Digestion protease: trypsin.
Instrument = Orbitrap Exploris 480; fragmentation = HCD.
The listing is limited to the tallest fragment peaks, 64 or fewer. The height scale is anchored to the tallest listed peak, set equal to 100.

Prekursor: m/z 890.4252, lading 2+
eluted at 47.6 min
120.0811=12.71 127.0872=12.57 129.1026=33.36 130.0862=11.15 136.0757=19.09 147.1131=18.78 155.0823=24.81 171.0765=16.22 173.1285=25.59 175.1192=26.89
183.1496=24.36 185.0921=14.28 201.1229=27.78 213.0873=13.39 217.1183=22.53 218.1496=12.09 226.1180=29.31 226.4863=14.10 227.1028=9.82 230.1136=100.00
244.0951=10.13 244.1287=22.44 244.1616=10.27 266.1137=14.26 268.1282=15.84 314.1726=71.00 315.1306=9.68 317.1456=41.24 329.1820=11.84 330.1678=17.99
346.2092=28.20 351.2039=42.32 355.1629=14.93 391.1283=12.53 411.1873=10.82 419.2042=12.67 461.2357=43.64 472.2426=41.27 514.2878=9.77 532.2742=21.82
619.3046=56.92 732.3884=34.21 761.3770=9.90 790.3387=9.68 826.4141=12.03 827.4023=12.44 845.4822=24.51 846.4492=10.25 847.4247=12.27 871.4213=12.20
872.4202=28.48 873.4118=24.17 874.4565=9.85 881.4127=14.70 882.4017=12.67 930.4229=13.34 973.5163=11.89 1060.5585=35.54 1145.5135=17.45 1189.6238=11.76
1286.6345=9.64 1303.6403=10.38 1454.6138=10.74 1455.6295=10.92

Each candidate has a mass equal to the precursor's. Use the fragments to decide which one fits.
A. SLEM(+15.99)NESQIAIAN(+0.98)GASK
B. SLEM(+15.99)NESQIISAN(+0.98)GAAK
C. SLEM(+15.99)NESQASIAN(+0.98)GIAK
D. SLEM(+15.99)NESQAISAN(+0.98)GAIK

Choice B, SLEM(+15.99)NESQIISAN(+0.98)GAAK. The number of matched b and y ions is 9 for A, 14 for B, 9 for C and 8 for D.

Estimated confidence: very high, 99%
Ions assigned: 147.1131: y1, 218.1496: y2, 346.2092: y4, 461.2357: y5, 532.2742: y6, 619.3046: y7, 732.3884: y8, 845.4822: y9, 973.5163: y10, 1060.5585: y11, 1189.6238: y12, 1303.6403: y13, 201.1229: b2, 330.1678: b3, 129.1026: y1-H2O, 130.0862: y1-NH3, 329.1820: y4-NH3, 1286.6345: y13-NH3, 173.1285: a2, 881.4127: parent-H2O^2, 244.0951: int(AN(+0.98)G), 315.1306: int(AN(+0.98)GA), 391.1283: int(EM(+15.99)N)